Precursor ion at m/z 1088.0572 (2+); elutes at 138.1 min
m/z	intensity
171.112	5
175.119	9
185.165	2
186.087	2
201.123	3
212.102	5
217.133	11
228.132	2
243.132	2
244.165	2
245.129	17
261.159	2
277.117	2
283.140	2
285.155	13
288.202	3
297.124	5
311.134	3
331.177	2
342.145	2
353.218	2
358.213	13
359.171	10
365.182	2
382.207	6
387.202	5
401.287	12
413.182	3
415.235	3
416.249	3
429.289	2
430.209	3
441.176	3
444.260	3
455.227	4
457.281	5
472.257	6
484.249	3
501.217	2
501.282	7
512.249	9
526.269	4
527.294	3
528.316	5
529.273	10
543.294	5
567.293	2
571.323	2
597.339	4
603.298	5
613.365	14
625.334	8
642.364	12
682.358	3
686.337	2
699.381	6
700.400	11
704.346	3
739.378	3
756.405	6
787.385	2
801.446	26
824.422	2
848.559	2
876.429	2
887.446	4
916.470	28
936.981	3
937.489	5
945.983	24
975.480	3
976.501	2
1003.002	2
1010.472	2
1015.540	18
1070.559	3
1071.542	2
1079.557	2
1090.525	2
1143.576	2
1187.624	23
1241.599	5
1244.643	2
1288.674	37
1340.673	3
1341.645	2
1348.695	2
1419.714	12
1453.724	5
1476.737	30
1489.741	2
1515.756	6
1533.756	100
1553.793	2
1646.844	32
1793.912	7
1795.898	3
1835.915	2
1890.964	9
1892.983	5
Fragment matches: 171.112 -> b2 | 175.119 -> y1 | 186.087 -> internal AN | 212.102 -> internal NP | 217.133 -> internal PF-CO | 228.132 -> internal LGG | 245.129 -> internal PF | 261.159 -> internal FL | 283.140 -> internal ANP | 285.155 -> b3 | 288.202 -> y2 | 358.213 -> internal PFL | 359.171 -> internal NPF | 365.182 -> b4-NH3 | 382.207 -> b4 | 401.287 -> y3 | 415.235 -> internal PFLG | 430.209 -> internal ANPF | 472.257 -> internal NPFL | 501.282 -> a5 | 512.249 -> b5-NH3 | 529.273 -> b5 | 603.298 -> internal PFLGGM | 613.365 -> y5 | 625.334 -> b6-NH3 | 642.364 -> b6 | 682.358 -> b7-NH3 | 699.381 -> b7 | 700.400 -> y6 | 739.378 -> b8-NH3 | 756.405 -> b8 | 801.446 -> y7 | 887.446 -> b9 | 916.470 -> y8 | 936.981 -> y18-H2O²⁺ | 937.489 -> y18-H2O²⁺+i | 945.983 -> y18²⁺ | 1003.002 -> y19²⁺ | 1015.540 -> y9 | 1079.557 -> p-NH3²⁺ | 1187.624 -> y11 | 1288.674 -> y12 | 1419.714 -> y13 | 1476.737 -> y14 | 1515.756 -> y15-H2O | 1533.756 -> y15 | 1646.844 -> y16 | 1793.912 -> y17 | 1890.964 -> y18
Candidate sequences:
- VANPFLGGMTTAVDTSPDLLR (firm)
PTMs: none | Formula: C95H155N25O31S | Monoisotopic mass: 2174.1042 Da | Mass error: -2.0 ppm | Share of listed intensity explained: 80% | Backbone bonds with an ion: 17 of 20 | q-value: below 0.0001 | Protein match: ATP-dependent zinc metalloprotease FtsH (ftsH, O67077) | Taxon: Aquifex aeolicus | Precursor neutral mass: 2174.100 Da

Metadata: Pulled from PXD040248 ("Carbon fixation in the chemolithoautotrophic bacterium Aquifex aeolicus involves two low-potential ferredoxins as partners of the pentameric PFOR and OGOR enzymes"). This one is from Aquifex aeolicus. The digesting enzyme was trypsin. Fragmentation was carried out by HCD, with Q Exactive as the instrument.